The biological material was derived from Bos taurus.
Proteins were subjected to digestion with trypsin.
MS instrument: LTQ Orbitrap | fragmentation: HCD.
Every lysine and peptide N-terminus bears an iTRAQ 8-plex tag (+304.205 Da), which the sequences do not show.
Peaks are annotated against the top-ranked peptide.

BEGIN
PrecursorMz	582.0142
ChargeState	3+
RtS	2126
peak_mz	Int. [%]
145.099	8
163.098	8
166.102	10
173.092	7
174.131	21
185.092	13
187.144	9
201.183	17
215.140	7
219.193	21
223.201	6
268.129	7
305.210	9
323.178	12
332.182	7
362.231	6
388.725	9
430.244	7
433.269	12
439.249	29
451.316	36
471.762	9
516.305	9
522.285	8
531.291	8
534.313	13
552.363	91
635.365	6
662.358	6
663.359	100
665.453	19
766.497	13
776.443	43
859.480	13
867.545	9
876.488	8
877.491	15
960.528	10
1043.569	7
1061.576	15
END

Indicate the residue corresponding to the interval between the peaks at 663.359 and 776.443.
A difference of 113.084 is observed; it matches leucine or isoleucine (L/I), residue mass 113.084.

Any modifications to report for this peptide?
No.

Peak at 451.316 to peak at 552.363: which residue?
The distance between the peaks is 101.047, which fits the residue mass of threonine (T), 101.048.

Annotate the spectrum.
451.32 -> y1+ +K; 552.36 -> y2+ +T; 665.45 -> y3+ +I; 766.50 -> y4+ +T; 867.55 -> y5+ +T; 362.23 -> b1+ +G; 433.27 -> b2+ +A; 534.31 -> b3+ +T; 663.36 -> b4+ +E; 776.44 -> b5+ +I; 877.49 -> b6+ +T; 516.31 -> b3-H2O+; 859.48 -> b6-H2O+; 960.53 -> b7-H2O+; 1061.58 -> b8-H2O+; 635.37 -> a4+; 173.09 -> internal-AT; 187.14 -> internal-IT-CO; 215.14 -> internal-IT; 305.21 -> intact tag

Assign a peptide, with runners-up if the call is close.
{"GATEITTTITK": "99%"}

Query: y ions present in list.
y1, y2, y3, y4 and y5.

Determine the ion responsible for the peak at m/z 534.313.
For m/z 534.313, the assignment is b3+: the first 3 residues (GAT), charge 1+.

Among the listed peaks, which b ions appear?
b1, b2, b3, b4, b5 and b6.